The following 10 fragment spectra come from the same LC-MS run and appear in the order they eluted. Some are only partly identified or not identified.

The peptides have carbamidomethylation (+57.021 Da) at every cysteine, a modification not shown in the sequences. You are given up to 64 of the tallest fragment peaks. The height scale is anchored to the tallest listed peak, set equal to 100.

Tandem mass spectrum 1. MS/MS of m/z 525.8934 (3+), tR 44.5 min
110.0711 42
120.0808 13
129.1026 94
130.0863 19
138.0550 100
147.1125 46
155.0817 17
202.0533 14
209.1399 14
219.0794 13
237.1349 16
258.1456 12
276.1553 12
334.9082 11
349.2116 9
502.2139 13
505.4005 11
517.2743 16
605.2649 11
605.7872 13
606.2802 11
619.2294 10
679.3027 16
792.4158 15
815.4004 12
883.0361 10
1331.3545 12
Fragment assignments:
* 147.11 = y_1
* 276.16 = y_2
* 605.79 = y_10²⁺
* 679.30 = y_11²⁺
* 219.08 = b_2
* 129.10 = y_1-H2O
* 130.09 = y_1-NH3
* 258.15 = y_2-H2O
* 502.21 = y_4-H2O
* 155.08 = b_2-CH4SO
* 120.08 = imm. F
First choice: AM[Oxidation]M[Oxidation]TANFEKDEEK
Chance of being right: 90%
Mass error: -0.6 ppm; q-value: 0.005; Order not shown by the fragments: A1-M2, T4-E11

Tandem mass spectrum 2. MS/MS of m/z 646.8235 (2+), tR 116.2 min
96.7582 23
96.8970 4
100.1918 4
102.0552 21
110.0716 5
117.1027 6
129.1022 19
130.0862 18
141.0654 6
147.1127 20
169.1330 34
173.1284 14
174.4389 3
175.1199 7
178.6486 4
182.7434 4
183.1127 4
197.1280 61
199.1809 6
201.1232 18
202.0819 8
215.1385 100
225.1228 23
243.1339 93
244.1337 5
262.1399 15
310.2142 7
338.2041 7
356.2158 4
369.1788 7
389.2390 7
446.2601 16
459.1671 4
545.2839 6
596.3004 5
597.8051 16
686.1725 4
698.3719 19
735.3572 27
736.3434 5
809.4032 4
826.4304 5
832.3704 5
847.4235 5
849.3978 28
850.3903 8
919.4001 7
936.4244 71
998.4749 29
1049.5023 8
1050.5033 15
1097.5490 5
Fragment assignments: none
First choice: unassigned
Seems to contain ions of: VPVGDQPPDIEK, charge 2, m/z 647.34; its peaks: y_1 147.11, b_2 197.13, y_3 389.24, b_6 596.30, y_6 698.37, y_7 826.43, y_9 998.47, y_10 1097.55

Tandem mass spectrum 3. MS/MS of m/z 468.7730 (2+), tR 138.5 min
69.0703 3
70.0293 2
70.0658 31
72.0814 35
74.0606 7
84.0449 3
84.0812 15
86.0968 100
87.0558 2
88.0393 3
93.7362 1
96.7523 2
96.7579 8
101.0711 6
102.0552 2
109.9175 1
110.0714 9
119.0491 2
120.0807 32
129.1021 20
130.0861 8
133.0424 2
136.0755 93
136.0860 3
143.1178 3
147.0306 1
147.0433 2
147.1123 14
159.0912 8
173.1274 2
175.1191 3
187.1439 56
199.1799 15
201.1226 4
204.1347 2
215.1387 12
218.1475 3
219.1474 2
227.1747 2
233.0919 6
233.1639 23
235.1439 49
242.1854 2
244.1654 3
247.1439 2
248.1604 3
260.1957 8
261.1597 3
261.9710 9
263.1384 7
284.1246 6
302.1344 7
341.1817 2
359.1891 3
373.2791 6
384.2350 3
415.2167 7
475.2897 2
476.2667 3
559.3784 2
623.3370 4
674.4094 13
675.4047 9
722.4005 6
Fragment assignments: none
First choice: no confident match

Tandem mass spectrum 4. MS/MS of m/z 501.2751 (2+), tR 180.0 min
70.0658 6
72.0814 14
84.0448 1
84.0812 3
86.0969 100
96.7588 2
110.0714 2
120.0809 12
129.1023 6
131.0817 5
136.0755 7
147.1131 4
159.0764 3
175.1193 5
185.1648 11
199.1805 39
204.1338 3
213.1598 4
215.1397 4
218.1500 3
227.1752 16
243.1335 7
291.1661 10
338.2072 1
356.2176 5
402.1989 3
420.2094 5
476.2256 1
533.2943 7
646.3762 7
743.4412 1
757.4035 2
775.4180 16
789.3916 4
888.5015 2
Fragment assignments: none
First choice: no peptide assigned

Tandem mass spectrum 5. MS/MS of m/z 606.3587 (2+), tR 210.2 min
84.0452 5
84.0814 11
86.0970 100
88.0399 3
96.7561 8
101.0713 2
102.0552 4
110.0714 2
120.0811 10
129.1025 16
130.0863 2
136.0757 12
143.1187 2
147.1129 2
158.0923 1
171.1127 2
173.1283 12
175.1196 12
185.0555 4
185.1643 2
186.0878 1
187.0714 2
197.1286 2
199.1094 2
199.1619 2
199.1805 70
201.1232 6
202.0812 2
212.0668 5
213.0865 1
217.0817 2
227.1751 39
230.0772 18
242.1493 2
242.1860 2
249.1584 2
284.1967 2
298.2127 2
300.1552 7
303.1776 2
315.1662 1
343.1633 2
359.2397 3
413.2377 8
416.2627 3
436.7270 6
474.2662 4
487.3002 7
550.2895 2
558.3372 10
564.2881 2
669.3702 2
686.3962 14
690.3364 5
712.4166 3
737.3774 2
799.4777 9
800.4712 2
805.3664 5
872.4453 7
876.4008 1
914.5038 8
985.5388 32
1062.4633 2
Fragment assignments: none
First choice: none found
Seems to contain ions of: DNLGIIKDAADSEDLAR, charge 3, m/z 605.98; its peaks: y_1 175.12, b_2 230.08, b_3 343.16, y_3 359.24, y_4 474.27, y_7 805.37, y_8 876.40, y_10 1062.46

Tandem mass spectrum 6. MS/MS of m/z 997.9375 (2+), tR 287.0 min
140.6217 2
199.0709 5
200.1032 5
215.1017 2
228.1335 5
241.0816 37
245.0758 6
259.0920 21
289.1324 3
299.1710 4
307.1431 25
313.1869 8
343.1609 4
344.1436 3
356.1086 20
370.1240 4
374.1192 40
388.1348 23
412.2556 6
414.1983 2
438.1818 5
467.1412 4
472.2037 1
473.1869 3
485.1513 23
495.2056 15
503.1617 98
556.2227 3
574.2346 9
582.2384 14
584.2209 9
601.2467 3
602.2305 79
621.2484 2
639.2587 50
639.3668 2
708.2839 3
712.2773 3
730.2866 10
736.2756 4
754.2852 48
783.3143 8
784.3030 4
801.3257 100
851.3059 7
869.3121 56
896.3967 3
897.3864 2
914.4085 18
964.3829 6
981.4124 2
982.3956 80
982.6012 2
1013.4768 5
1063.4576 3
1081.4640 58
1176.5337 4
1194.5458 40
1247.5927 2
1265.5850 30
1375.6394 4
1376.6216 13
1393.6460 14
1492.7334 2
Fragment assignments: none
First choice: no confident match

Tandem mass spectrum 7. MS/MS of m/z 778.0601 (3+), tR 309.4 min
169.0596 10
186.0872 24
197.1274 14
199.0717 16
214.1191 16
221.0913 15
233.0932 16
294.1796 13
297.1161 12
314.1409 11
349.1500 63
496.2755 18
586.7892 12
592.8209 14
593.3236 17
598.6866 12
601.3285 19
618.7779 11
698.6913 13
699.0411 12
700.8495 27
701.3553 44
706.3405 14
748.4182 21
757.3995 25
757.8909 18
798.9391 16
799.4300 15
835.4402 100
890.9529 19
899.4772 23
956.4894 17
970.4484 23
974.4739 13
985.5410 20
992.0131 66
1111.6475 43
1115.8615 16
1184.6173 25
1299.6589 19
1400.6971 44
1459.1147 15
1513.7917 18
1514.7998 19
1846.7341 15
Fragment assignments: none
First choice: unidentified

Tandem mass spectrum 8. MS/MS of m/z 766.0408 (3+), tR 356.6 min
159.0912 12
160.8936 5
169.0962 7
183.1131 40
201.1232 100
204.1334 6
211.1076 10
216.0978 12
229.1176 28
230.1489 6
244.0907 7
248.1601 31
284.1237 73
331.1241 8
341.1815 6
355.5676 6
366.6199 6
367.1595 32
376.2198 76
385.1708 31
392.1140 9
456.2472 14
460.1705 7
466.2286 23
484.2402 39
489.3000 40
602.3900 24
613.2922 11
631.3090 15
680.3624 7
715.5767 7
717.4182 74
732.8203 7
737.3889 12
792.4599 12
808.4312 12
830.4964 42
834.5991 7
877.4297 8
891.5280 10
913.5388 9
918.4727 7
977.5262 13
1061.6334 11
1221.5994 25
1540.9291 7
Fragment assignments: none
First choice: none found

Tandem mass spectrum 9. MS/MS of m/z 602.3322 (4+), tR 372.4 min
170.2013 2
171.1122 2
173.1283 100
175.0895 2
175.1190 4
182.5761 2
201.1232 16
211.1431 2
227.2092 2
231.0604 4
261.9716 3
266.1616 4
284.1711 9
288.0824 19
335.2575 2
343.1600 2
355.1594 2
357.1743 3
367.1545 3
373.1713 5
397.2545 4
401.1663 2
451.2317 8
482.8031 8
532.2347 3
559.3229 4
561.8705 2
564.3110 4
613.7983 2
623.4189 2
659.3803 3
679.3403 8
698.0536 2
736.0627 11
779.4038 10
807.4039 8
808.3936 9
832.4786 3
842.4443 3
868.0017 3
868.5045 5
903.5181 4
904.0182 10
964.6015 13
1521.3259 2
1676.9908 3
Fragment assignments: none
First choice: no peptide assigned

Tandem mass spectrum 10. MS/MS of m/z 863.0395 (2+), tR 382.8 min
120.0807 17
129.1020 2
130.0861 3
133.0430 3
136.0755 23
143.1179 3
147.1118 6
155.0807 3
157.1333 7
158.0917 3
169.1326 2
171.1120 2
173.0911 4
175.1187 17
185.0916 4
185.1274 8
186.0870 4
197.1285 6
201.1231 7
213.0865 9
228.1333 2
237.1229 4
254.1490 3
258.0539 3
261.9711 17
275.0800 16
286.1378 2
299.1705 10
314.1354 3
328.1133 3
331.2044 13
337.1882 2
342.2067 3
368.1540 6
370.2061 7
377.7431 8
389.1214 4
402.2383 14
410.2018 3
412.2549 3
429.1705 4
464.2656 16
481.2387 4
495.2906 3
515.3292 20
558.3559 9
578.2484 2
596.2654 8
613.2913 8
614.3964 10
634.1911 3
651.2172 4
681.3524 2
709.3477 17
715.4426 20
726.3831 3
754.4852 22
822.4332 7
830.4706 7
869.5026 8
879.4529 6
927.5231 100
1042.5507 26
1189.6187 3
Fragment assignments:
* 175.12 = y_1
* 286.14 = b_3
* 869.50 = b_9
* 158.09 = y_1-NH3
First choice: DAVAILKSALSVLLRR
Chance of being right: 30%
Also possible: another sequence or form (confidence 70%)
Further peaks fit a co-eluting peptide: LANAGADIIGINCNFDPDTVLAGVR, charge 3, m/z 862.77; its peaks: b_2 185.13, b_3 299.17, b_4 370.21, y_5 515.33, b_7 613.29, y_6 614.40, y_7 715.44, b_8 726.38, y_8 830.47, y_9 927.52, y_10 1042.55, y_11 1189.62

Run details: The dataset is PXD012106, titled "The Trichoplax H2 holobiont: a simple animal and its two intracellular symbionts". The sample was sourced from Trichoplax sp. H2. Sample details: material: whole animals. Protein cleavage by trypsin. These are HCD spectra acquired on Q Exactive.